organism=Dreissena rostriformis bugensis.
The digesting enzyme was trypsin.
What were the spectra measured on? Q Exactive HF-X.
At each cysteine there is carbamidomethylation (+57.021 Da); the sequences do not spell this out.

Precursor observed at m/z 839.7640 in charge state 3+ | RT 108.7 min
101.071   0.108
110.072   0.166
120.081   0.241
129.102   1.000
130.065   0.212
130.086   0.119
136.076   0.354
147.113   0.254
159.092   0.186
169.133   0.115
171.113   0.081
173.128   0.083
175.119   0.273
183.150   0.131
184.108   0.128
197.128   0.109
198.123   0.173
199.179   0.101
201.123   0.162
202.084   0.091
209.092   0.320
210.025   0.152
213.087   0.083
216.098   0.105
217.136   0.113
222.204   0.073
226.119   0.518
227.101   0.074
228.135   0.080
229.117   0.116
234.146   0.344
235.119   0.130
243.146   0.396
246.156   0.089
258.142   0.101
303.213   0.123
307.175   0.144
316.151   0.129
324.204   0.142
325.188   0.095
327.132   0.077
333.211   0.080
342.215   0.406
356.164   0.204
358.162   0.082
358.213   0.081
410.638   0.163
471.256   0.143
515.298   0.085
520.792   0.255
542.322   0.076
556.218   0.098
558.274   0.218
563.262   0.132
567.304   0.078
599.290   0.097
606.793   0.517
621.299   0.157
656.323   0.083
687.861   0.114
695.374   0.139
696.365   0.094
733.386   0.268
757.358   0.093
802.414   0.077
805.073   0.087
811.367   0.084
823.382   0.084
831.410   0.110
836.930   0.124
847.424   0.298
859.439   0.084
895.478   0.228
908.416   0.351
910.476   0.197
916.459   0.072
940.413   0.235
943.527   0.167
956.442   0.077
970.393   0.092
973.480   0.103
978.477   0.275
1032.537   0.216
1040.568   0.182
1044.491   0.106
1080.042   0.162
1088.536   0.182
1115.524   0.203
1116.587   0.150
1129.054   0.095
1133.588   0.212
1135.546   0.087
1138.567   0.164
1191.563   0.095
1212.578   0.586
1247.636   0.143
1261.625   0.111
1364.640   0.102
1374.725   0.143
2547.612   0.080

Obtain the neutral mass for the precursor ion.
Neutral mass = 3 × (m/z − 1.00728) = 2516.270 Da.

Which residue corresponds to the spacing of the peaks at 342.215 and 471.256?
Taking the difference yields 129.041, in agreement with glutamate (E), residue mass 129.043.

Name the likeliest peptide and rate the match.
NKVETDIDEVLQTHTVFTNVSK, 99%

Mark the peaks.
y1 at 147.113 | y2 at 234.146 | y3 at 333.211 | y6 at 695.374 | y8 at 895.478 | y9 at 1032.537 | y10 at 1133.588 | y10²⁺ at 567.304 | y12 at 1374.725 | y12²⁺ at 687.861 | y15²⁺ at 859.439 | y17²⁺ at 973.480 | y19²⁺ at 1088.536 | b2 at 243.146 | b3 at 342.215 | b4 at 471.256 | b9 at 1044.491 | y1-H2O at 129.102 | y1-NH3 at 130.086 | y10-NH3 at 1116.587 | y19-NH3²⁺ at 1080.042 | y20-H2O²⁺ at 1129.054 | b2-NH3 at 226.119 | b3-H2O at 324.204 | b3-NH3 at 325.188 | internal IDE at 358.162 | Q immonium at 101.071 | H immonium at 110.072 | F immonium at 120.081

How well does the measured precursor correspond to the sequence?
From the calculated m/z, 839.7659, an error of -2.3 ppm follows.

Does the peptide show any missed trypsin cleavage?
1; cleavage was missed after K2.